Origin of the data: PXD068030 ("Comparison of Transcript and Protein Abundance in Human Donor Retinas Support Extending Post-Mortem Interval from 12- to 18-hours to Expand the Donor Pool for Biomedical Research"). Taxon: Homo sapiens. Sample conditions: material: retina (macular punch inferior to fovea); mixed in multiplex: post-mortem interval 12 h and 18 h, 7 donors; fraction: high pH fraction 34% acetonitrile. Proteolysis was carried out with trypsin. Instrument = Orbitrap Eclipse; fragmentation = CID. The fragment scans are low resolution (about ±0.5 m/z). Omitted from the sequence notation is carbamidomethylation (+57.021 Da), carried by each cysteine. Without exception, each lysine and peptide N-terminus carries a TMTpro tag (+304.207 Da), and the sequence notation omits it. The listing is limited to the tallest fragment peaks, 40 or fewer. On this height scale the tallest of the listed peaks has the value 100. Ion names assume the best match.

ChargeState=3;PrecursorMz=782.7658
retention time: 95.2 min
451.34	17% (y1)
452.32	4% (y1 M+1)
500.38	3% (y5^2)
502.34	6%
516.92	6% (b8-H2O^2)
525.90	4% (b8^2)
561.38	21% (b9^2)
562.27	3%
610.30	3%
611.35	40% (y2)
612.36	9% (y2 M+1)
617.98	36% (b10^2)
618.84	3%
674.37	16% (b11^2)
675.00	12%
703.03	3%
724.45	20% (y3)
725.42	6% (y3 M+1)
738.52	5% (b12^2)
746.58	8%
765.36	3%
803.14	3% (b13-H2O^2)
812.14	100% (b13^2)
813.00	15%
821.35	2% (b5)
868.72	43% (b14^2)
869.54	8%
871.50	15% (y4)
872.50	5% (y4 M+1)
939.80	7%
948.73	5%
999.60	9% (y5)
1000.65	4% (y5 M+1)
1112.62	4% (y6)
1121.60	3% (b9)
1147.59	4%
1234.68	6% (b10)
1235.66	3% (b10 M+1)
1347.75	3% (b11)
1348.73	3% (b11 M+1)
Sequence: EVCGAGTAAILQFLCK
P(correct): 99%
Close rivals: none
Modifications: only the fixed ones
Molecular formula: C91[13C]14H174N22[15N]4O29S2
Calculated monoisotopic mass: 2345.2733 Da
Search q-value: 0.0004
Source protein: E3 ubiquitin-protein ligase LRSAM1 (LRSAM1, Q6UWE0)
Protein positions: 191-206
Taxon: Homo sapiens
Order not fixed by the main ion series: E1-A5, G6-A8